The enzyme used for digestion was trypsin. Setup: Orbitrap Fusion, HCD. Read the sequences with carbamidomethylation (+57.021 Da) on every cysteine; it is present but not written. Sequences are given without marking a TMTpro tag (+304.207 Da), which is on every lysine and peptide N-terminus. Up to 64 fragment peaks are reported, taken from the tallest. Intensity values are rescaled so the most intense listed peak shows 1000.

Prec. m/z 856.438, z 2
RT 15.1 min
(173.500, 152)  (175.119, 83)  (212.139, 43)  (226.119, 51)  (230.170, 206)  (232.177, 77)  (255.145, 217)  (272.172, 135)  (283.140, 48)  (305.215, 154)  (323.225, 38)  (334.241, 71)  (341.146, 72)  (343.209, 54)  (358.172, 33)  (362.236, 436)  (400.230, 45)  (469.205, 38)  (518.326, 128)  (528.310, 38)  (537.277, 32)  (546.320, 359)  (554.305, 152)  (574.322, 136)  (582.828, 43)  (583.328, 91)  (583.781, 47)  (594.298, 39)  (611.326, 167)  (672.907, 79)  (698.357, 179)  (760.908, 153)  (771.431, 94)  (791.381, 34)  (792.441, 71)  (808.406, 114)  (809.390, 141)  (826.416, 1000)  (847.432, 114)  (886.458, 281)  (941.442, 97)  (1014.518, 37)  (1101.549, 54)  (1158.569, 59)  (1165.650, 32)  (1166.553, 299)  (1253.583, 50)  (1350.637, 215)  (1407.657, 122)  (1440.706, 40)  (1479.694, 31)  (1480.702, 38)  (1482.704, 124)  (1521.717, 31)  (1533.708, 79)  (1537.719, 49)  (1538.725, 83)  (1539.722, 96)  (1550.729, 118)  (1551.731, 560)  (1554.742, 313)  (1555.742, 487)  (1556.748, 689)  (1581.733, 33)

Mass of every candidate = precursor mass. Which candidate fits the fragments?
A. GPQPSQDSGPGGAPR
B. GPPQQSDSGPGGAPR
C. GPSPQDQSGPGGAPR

The peptide is GPSPQDQSGPGGAPR (C).

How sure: 0.99
Peak identities:
175.119 → y1
226.119 → int PQ
255.145 → y2-NH3
272.172 → y2
283.140 → int PGGA
305.215 → whole tag
334.241 → a1
341.146 → int PQD
343.209 → y3
362.236 → b1
400.230 → y4
469.205 → int PQDQ
518.326 → a3
528.310 → b3-H2O
537.277 → y6-NH3
546.320 → b3
554.305 → y6
583.781 → y12++
594.298 → y7-NH3
611.326 → y7
698.357 → y8
771.431 → b5
808.406 → y9-H2O
809.390 → y9-NH3
826.416 → y9
847.432 → prec-H2O++
886.458 → b6
941.442 → y10
1014.518 → b7
1101.549 → b8
1158.569 → b9
1166.553 → y12
1253.583 → y13
1350.637 → y14
1440.706 → b13